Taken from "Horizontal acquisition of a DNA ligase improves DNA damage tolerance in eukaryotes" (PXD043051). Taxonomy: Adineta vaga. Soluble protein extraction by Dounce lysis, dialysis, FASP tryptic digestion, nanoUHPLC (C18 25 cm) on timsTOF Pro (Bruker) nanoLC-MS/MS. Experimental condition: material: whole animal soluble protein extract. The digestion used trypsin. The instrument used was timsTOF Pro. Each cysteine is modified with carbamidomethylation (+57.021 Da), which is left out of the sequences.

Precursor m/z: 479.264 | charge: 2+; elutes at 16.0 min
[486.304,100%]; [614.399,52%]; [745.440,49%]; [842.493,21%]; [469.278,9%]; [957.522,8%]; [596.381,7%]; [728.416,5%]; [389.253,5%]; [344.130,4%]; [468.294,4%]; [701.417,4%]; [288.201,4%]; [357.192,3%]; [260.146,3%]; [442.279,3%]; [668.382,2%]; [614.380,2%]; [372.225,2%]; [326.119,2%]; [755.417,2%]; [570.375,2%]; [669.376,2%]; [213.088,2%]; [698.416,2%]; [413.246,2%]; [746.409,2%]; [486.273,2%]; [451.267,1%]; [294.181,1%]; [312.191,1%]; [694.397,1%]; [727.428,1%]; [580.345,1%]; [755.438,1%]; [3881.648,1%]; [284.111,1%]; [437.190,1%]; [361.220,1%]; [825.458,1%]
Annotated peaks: y2 = 288.20, y3 = 389.25, y4 = 486.30, y5 = 614.40, y6 = 745.44, y7 = 842.49, b2 = 213.09, b3 = 344.13, y3-NH3 = 372.23, y4-H2O = 468.29, y4-NH3 = 469.28, y5-H2O = 596.38, y6-H2O = 727.43, y6-NH3 = 728.42, y7-NH3 = 825.46, b3-H2O = 326.12, p = 957.52, int MK = 260.15, int PTL-H2O = 294.18, int PTL = 312.19, int PMKPTL = 668.38
Best match: DPMKPTLR - firm, 99%
Chemical formula: C41H72N12O12S | Intensity explained: 89% | Measured neutral mass: 956.513 Da